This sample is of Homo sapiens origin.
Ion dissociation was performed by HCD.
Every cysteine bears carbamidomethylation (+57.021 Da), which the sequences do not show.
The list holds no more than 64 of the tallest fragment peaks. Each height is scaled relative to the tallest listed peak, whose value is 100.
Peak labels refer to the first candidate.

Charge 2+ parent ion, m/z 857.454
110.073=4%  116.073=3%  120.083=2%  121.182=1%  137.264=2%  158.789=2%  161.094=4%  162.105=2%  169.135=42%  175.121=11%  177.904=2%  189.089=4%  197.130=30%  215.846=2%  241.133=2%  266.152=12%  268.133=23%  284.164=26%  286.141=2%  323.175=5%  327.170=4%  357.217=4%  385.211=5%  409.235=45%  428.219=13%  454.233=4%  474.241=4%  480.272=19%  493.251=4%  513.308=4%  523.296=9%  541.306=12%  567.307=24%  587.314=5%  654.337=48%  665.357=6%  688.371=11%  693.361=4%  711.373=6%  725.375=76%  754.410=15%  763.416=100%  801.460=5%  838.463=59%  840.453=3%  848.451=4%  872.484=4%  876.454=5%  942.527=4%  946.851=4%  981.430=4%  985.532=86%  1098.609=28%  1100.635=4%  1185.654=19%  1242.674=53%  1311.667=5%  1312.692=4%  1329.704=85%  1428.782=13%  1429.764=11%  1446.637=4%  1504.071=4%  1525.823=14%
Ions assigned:
- 110.073: H immonium
- 120.083: F immonium
- 161.094: a(2)
- 169.135: internal-PV-CO
- 175.121: y(1)
- 189.089: b(2)
- 197.130: internal-PV
- 266.152: internal-PVS-H2O
- 268.133: b(3)-H2O
- 284.164: internal-PVS
- 286.141: b(3)
- 357.217: a(4)
- 385.211: b(4)
- 409.235: y(3)
- 428.219: internal-PVSGS
- 454.233: b(5)-H2O
- 480.272: y(4)
- 541.306: y(10)-NH3^2
- 567.307: y(5)
- 654.337: y(6)
- 665.357: y(13)^2
- 711.373: b(8)-H2O
- 725.375: y(7)
- 754.410: y(15)-H2O^2
- 763.416: y(15)^2
- 838.463: y(8)
- 848.451: p-H2O^2
- 876.454: b(9)
- 985.532: y(9)
- 1098.609: y(10)
- 1185.654: y(11)
- 1242.674: y(12)
- 1312.692: y(13)-NH3
- 1329.704: y(13)
- 1428.782: y(14)
- 1525.823: y(15)
Rank 1: STPVSGSLFLASSAPHR
How sure: very high, 99%
PTMs: none | Molecular formula: C75H120N22O24 | Backbone bonds with an ion: 14 of 16 | Taxon: Homo sapiens | Neutral mass: 1712.893 Da | Order taken from the database: S1-T2, P15-H16